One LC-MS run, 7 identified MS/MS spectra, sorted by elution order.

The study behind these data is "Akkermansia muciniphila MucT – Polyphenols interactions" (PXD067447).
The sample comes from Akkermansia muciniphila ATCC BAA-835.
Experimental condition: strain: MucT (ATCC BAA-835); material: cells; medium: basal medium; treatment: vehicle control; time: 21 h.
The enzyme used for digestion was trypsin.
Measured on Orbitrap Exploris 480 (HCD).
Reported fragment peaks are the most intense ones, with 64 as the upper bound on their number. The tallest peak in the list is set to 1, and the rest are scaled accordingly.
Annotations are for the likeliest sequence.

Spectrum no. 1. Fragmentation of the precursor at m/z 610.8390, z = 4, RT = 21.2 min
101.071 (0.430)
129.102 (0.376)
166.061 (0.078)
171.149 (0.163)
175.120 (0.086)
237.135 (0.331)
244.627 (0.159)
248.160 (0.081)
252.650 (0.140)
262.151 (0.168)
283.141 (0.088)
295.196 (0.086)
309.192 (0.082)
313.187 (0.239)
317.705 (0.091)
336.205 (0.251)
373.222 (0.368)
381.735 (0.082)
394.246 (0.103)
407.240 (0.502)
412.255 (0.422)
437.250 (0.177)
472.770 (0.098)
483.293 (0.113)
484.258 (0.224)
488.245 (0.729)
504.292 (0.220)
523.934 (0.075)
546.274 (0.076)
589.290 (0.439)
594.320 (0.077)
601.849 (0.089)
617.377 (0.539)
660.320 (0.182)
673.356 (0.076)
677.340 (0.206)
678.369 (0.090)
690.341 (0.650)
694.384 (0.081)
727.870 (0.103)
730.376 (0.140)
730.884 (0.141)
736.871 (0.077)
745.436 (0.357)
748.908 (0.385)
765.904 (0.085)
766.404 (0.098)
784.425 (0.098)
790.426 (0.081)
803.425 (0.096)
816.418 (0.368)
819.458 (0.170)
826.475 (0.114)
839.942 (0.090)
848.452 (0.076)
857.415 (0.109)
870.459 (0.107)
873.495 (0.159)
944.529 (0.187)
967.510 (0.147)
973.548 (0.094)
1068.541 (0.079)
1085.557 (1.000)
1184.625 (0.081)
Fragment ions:
mz,ion
101.071,immonium Q
175.120,y1
237.135,b2
244.627,y4++
252.650,b5++
262.151,y2
283.141,internal PAN
309.192,b6++
313.187,internal PSK
336.205,b3
373.222,b7++
407.240,b4
412.255,internal PSKV
437.250,b8++
472.770,b9++
488.245,y4
504.292,b5
589.290,y5
617.377,b6
690.341,y6
745.436,b7
748.908,y14++
784.425,y15++
803.425,y7
819.458,b16++
839.942,y16-NH3++
848.452,y16++
873.495,b8
944.529,b9
1068.541,y10-NH3
1085.557,y10
1184.625,y11
Sequence: VHVAPLQQAPSKVPANLTTPESR
P(correct): 0.99
Also possible: none found
Source protein: Sodium ion-translocating decarboxylase, beta subunit (Amuc_0204, B2UM99)
Order taken from the database: V1-H2, P10-K12, P14-N16, P20-E21

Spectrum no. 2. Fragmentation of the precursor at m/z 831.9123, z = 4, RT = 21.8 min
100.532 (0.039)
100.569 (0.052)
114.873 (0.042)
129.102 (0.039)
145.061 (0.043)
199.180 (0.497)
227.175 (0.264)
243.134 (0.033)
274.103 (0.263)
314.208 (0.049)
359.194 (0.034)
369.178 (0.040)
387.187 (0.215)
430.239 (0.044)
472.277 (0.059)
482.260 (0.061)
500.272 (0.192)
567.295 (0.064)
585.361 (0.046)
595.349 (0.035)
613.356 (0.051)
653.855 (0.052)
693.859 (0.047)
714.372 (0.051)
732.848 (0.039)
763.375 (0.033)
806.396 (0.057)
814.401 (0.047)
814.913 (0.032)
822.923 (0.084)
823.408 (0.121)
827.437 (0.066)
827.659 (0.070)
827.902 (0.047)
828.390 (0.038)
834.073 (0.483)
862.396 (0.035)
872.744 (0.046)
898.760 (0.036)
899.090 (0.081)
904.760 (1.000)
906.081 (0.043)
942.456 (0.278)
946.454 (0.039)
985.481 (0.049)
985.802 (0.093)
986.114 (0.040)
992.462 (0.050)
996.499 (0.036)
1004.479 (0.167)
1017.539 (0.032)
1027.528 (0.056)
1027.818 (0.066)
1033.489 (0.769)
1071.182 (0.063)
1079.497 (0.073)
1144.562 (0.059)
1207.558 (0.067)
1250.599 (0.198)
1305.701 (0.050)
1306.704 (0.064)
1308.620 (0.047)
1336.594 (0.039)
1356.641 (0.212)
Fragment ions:
mz,ion
129.102,y1-H2O
145.061,internal SG
199.180,a2
227.175,b2
243.134,internal EL
274.103,internal SGE
314.208,b3
369.178,internal PAEA
387.187,internal EKE
472.277,a5
482.260,b5-H2O
500.272,b5
585.361,a6
595.349,b6-H2O
613.356,b6
732.848,y14++
763.375,y22+++
806.396,y7
827.659,prec-NH3++++
834.073,y24+++
904.760,y26+++
942.456,y27+++
992.462,y9
1004.479,y29+++
1033.489,y30+++
1071.182,y31+++
1079.497,y10
1144.562,y22++
1207.558,y12
1250.599,y24++
1336.594,y13
1356.641,y26++
Sequence: ILSGELPDPDAVRPAEAEKEGASGESGTEREK
P(correct): 0.90
Also possible: none found
Source protein: ABC transporter related (Amuc_0963, B2UQR0)
Order taken from the database: G4-E5, P7-D8, P9-D10, A11-E18, G21-A22, G24-E25, S26-K32

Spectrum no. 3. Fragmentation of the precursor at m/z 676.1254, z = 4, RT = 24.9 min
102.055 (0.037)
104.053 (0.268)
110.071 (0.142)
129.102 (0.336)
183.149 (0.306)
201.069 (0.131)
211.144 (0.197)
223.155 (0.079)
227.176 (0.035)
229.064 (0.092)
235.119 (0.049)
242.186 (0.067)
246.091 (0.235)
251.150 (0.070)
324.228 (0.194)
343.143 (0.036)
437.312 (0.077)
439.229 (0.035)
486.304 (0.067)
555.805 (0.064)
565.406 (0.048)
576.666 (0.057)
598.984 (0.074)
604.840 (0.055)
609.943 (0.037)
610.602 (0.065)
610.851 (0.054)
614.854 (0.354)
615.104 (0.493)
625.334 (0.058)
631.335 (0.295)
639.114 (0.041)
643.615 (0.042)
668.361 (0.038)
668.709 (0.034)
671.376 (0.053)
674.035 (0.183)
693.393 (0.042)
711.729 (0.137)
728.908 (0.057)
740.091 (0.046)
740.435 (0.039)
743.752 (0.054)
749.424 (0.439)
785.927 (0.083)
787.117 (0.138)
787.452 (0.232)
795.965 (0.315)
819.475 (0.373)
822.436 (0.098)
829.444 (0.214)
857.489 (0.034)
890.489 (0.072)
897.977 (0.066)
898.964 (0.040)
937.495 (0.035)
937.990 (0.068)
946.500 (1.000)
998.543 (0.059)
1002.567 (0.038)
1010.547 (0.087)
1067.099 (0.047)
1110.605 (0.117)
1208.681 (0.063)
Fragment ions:
mz,ion
104.053,immonium M
110.071,immonium H
183.149,internal PI-CO
211.144,internal PI
227.176,internal IL
229.064,b2-NH3
235.119,internal PH
242.186,internal LK
246.091,b2
324.228,internal PIL
343.143,b3
437.312,internal PILL
565.406,internal PILLK
598.984,y17+++
614.854,y23++++
615.104,y23++++ isotope
631.335,y18+++
674.035,y19+++
711.729,y20+++
728.908,y14++
749.424,y21+++
785.927,y15++
787.117,y22+++
787.452,y22+++ isotope
819.475,y23+++
829.444,y16++
857.489,y24+++
897.977,y17++
937.495,y18-H2O++
937.990,y18-NH3++
946.500,y18++
1010.547,y19++
1067.099,y20++
Sequence: MNPILLKPHSNTGSQVIVMGRPVGR
P(correct): 0.90
Also possible: none found
Source protein: Cobyric acid synthase (cobQ, B2UM57)
Order taken from the database: T12-R25

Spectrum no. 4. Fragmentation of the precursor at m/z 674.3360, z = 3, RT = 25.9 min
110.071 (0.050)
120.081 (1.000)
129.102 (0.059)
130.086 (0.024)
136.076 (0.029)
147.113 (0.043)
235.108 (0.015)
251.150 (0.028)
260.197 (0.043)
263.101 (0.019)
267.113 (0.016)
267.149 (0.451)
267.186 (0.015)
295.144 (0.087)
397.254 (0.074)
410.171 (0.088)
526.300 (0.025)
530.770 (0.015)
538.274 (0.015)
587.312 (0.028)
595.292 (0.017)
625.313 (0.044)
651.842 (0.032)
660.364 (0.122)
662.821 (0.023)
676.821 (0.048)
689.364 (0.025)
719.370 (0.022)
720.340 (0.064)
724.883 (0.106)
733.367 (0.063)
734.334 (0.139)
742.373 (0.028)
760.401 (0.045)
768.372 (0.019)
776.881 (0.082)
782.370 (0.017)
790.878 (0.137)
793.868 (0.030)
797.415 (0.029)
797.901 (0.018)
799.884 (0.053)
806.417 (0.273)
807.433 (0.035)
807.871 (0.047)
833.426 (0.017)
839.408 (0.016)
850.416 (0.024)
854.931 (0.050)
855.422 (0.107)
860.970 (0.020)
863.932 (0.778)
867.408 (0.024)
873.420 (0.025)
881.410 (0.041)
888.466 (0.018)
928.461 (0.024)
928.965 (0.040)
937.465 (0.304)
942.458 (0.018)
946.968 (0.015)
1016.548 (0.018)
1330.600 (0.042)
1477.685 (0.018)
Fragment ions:
mz,ion
110.071,immonium H
120.081,immonium F
129.102,y1-H2O
130.086,y1-NH3
136.076,immonium Y
147.113,y1
235.108,internal AY
251.150,internal HL
260.197,y2
263.101,internal FD
267.149,a2
295.144,b2
397.254,y3
410.171,b3
526.300,y4
625.313,y14+++
660.364,y10++
689.364,y5
724.883,y11++
760.401,y6
797.415,y12-H2O++
797.901,y12-NH3++
806.417,y12++
854.931,y13-H2O++
855.422,y13-NH3++
863.932,y13++
881.410,b13++
888.466,y7
928.461,y14-H2O++
928.965,y14-H2O++ isotope
937.465,y14++
1016.548,y8
1477.685,b11-H2O
Sequence: FFDYEFRKQAYEHLK
P(correct): 0.99
Also possible: none found
Source protein: 6-phosphofructokinase (Amuc_0210, B2UMA5)
Order taken from the database: F6-R7

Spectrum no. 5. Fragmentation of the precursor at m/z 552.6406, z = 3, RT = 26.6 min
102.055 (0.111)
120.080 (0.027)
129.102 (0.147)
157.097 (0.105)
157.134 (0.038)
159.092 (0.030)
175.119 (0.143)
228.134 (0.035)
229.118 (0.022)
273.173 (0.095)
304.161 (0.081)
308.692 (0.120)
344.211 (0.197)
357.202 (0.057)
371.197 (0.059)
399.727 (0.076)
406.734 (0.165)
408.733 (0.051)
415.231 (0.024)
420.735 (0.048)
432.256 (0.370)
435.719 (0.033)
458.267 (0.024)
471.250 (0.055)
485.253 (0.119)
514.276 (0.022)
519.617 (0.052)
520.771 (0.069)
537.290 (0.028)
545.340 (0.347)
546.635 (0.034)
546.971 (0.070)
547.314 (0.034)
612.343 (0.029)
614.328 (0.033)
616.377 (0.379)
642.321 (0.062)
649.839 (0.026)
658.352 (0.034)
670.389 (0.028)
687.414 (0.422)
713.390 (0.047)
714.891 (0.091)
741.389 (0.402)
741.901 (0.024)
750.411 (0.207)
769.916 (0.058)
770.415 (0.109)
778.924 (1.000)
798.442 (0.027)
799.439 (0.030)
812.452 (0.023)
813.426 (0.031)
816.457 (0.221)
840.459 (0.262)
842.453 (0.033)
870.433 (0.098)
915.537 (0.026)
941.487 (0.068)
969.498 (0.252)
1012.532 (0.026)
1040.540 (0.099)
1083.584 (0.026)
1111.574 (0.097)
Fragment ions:
mz,ion
102.055,immonium E
129.102,a2
157.097,b2
175.119,y1
228.134,b3
229.118,internal EV
273.173,y4++
304.161,y2
308.692,y5++
344.211,y6++
371.197,b7++
399.727,y7-H2O++
408.733,y7++
415.231,y3-NH3
420.735,b8++
432.256,y3
458.267,y8++
485.253,b9++
514.276,y9-NH3++
519.617,y14+++
520.771,b10++
545.340,y4
546.635,prec-H2O+++
612.343,b6
616.377,y5
649.839,y11-NH3++
658.352,y11++
670.389,y6-NH3
687.414,y6
713.390,a7
714.891,y12++
741.389,b7
741.901,y13-NH3++
750.411,y13++
769.916,y14-H2O++
770.415,y14-NH3++
778.924,y14++
798.442,y7-H2O
816.457,y7
840.459,b8
969.498,b9
1040.540,b10
1083.584,a11
1111.574,b11
Sequence: VGALRDEVEAAIKER
P(correct): 0.99
Also possible: none found
Source protein: Polyribonucleotide nucleotidyltransferase (pnp, B2UNA9)
Order taken from the database: R5-D6

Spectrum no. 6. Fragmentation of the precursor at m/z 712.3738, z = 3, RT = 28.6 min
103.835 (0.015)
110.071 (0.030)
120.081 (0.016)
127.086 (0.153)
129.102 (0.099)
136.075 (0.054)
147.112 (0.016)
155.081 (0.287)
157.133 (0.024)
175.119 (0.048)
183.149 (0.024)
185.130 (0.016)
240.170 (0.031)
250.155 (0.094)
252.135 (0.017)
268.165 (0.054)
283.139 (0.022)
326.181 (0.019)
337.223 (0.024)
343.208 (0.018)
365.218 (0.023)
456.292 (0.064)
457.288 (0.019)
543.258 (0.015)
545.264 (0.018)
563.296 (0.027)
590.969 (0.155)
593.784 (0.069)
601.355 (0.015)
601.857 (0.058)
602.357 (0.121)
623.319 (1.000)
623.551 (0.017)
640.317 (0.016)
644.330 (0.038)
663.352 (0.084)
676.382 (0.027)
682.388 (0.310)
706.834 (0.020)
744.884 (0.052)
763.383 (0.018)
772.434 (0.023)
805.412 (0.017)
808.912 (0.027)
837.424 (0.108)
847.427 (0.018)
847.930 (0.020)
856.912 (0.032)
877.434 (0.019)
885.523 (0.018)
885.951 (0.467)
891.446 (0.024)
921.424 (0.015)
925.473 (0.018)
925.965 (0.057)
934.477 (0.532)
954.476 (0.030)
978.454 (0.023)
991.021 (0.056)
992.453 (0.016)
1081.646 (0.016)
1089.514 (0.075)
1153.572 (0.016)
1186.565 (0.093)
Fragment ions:
mz,ion
120.081,immonium F
127.086,a2
136.075,immonium Y
155.081,b2
175.119,y1
240.170,a3
250.155,b3-H2O
252.135,internal PPG
268.165,b3
283.139,internal PGQ
326.181,y3-NH3
337.223,a4
343.208,y3
365.218,b4
456.292,y4
543.258,internal PPGQY
623.319,y16+++
663.352,y11++
682.388,y6
744.884,y12++
808.912,y13++
837.424,y14++
877.434,y15-NH3++
885.951,y15++
925.473,y16-H2O++
925.965,y16-NH3++
934.477,y16++
991.021,y17++
Sequence: GPLPPGQYPQFRDPELPAR
P(correct): 0.99
Also possible: none found
Source protein: FtsX-like permease family protein (Amuc_0334, B2UMW7)
Order taken from the database: G1-P2, P9-D13, P14-E15, P17-A18

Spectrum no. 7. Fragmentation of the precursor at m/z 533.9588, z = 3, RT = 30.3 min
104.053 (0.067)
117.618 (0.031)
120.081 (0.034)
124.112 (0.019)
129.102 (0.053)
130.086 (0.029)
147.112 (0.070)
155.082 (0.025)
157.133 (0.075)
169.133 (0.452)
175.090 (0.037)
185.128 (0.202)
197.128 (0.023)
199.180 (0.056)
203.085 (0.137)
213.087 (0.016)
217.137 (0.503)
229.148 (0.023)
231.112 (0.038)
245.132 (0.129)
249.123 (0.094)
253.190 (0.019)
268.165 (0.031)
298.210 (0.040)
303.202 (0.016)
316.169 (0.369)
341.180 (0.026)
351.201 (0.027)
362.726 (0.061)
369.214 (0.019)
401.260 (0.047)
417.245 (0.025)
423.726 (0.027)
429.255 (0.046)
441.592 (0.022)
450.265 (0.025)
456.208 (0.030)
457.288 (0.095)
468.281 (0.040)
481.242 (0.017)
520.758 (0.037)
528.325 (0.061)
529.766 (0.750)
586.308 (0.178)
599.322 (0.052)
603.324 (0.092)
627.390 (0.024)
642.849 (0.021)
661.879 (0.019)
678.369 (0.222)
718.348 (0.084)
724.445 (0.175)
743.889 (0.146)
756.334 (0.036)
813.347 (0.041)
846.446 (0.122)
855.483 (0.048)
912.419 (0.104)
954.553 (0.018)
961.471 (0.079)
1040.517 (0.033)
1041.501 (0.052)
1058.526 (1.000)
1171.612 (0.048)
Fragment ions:
mz,ion
104.053,immonium M
129.102,y1-H2O
130.086,y1-NH3
147.112,y1
157.133,internal AL-CO
175.090,internal MA-CO
185.128,internal AL
203.085,internal MA
213.087,internal PD
217.137,a2
245.132,b2
298.210,internal ALI
303.202,y3
316.169,b3
341.180,internal PDK
401.260,a4
417.245,y4
423.726,y7++
429.255,b4
456.208,internal PDKD
481.242,y8++
520.758,y9-H2O++
529.766,y9++
586.308,y10++
603.324,y5
642.849,y11++
678.369,y12++
718.348,y6
743.889,y13++
756.334,internal PDKDWN
846.446,y7
961.471,y8
1040.517,y9-H2O
1041.501,y9-NH3
1058.526,y9
1171.612,y10
Sequence: IMALIPDKDWNGVK
P(correct): 0.99
Also possible: none found
Source protein: Tetratricopeptide repeat protein (Amuc_0543, B2UP11)
Order taken from the database: G12-V13
Likely also present: EFPGLTVMPVAPGKR, charge 3, m/z 533.63; its peaks: y4 457.288, y5 528.325, y6 627.390, y7 724.445, y8 855.483, y9 954.553